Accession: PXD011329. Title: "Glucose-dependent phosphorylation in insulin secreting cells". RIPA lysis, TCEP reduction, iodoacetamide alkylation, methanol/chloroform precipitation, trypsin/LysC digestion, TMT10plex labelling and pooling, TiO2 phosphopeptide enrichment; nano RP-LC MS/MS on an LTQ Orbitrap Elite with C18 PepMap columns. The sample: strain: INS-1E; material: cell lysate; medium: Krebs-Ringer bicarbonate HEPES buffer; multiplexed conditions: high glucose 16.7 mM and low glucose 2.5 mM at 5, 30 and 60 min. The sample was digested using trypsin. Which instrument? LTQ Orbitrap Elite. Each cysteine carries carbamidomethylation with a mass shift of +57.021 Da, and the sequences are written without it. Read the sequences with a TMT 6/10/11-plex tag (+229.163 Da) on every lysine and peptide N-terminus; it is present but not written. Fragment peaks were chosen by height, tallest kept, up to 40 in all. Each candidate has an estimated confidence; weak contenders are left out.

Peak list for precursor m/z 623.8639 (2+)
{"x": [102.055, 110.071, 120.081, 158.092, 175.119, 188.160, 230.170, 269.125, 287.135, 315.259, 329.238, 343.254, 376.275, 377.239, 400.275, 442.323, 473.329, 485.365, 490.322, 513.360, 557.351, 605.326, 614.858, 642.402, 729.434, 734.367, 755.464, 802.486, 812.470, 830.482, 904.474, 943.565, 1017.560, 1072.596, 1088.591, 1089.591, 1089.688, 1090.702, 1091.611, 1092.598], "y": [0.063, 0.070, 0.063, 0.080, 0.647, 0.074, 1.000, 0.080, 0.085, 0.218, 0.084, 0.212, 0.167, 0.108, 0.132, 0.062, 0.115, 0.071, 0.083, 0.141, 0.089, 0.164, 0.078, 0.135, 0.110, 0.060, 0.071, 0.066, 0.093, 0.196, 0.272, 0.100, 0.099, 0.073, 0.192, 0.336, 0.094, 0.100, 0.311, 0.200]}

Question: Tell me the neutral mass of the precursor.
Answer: 1245.713 Da [(m/z − 1.00728) × 2].

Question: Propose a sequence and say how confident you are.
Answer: LGIESTLER
Reliability: secure

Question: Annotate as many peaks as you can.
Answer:
intact tag	230.170
y1	175.119
y8	904.474
a1	315.259
b1	343.254
b6	830.482
y5	605.326
b3	513.360
b4	642.402
b2	400.275
b5	729.434
b7	943.565
b6-H2O	812.470
y2-NH3	287.135
y1-NH3	158.092
precursor-H2O++	614.858
a3	485.365
a6	802.486
immonium E	102.055
y6	734.367

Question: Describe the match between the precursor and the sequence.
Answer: +0.1 ppm, based on a calculated m/z of 623.8639.